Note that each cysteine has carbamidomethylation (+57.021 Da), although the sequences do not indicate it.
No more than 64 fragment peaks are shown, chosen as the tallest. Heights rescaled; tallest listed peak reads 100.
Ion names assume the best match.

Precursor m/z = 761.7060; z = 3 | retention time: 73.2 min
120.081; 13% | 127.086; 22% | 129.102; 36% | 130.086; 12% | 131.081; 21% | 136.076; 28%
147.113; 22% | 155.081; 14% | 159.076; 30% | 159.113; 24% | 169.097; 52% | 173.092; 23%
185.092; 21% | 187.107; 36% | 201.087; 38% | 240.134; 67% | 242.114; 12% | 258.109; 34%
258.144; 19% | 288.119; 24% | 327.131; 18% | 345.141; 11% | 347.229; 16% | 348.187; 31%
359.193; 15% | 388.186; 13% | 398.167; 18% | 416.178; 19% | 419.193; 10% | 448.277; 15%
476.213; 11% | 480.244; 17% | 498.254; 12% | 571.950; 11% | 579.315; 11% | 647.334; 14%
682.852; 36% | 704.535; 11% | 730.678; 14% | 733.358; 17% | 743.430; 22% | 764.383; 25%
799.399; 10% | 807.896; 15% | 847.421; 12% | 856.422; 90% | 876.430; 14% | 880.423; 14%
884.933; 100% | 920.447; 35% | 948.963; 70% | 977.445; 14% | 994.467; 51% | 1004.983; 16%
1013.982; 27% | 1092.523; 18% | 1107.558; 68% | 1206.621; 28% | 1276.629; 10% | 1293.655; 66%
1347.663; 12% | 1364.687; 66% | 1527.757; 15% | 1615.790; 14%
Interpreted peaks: 884.93 y17^2+, 856.42 y16^2+, 948.96 y19^2+, 1107.56 y10, 240.13 b3-H2O, 1293.66 y12, 1364.69 y13, 169.10 b2-H2O, 994.47 y9, 201.09 internal AE, 682.85 y13^2+, 129.10 y1-H2O, 187.11 b2, 920.45 y18^2+, 258.11 internal AEG, 348.19 y3, 159.08 internal SA, 136.08 imm Y, 1206.62 y11, 764.38 y14^2+, 159.11 a2, 288.12 internal SAE, 173.09 internal AE-CO, 147.11 y1, 127.09 internal GP-CO, 131.08 y2^2+, 185.09 internal PS, 258.14 b3, 1092.52 y22^2+, 733.36 y7, 807.90 y15^2+, 1527.76 y14, 155.08 internal GP, 880.42 y8, 876.43 y17-NH3^2+, 647.33 y12^2+, 977.45 y9-NH3, 120.08 imm F, 242.11 internal GPS, 130.09 y1-NH3, 1347.66 y13-NH3, 847.42 y16-H2O^2+, 345.14 internal SAEG, 419.19 internal PSYA, 1276.63 y12-NH3
Proposed peptide: VSAEGAGPSYASVLNFRGGDSNK, 99%
Mods: none | Elemental formula: C97H151N29O35 | Calculated mass: 2282.0927 Da | Share of listed intensity explained: 83% | Bonds covered: 19 of 22 | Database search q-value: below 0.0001 | Protein match: La-related protein 1-like (LOC113508673, A0A7E5X2W4) | Residues: 42-64 | Taxon: Trichoplusia ni | Precursor neutral mass: 2282.096 Da | Stretches of unproven order: R17-D20

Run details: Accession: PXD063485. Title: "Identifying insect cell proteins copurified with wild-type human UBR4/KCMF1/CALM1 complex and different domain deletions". The biological source of the sample is Trichoplusia ni. Recorded for this sample: strain: High Five cells; material: purified recombinant human UBR4/KCMF1/CALM1 complex with copurified insect proteins; extract: HisTrap affinity and size-exclusion purification. Digested with trypsin. Tandem mass spectra were obtained on Orbitrap Exploris 480 by means of HCD fragmentation.